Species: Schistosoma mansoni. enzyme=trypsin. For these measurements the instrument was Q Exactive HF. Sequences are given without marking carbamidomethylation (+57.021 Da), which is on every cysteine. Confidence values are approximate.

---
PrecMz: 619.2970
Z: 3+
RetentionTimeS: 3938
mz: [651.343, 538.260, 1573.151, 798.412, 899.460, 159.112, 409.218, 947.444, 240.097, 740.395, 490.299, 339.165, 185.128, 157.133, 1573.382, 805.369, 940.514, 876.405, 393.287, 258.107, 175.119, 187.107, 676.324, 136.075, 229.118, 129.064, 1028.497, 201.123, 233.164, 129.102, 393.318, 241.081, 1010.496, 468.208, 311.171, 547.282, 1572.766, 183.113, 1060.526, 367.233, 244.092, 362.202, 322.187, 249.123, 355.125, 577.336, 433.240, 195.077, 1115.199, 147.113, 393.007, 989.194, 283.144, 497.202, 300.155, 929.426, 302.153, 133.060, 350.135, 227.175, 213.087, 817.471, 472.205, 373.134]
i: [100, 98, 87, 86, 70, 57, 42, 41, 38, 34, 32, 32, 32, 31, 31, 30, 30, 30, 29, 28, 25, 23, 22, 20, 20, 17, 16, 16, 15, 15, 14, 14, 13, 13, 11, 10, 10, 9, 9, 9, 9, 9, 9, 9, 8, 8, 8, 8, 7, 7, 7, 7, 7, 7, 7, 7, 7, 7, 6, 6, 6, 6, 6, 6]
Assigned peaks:
y1 +R 175.119
y2 +F 322.187
y3 +S 409.218
y4 +E 538.260
y5 +I 651.343
y6 +F 798.412
y7 +T 899.460
y8 +E 1028.497
b2 +EQ 258.107
y8-H2O 1010.496
b2-H2O 240.097
b2-NH3 241.081
b3-H2O 339.165
b4-H2O 468.208
internal-VE-CO 201.123
internal-VE 229.118
internal-DQ 244.092
internal-TF 249.123
internal-DQE-H2O 355.125
internal-DQE 373.134
internal-EVDQ 472.205
Leading candidate: EQVEVDQETFIESFR
Conf.: 0.99
Monoisotopic mass: 1854.8636 Da | Species: Schistosoma mansoni | Measured neutral mass: 1854.869 Da
Apparently also in the isolation window: SVFYGELLAAEENAQSK (3+, m/z 619.31): y1 147.113, b2 187.107, y3 362.202, y4 433.240, y5 547.282, y6 676.324, y7 805.369, y8 876.405, y9 947.444, y10 1060.526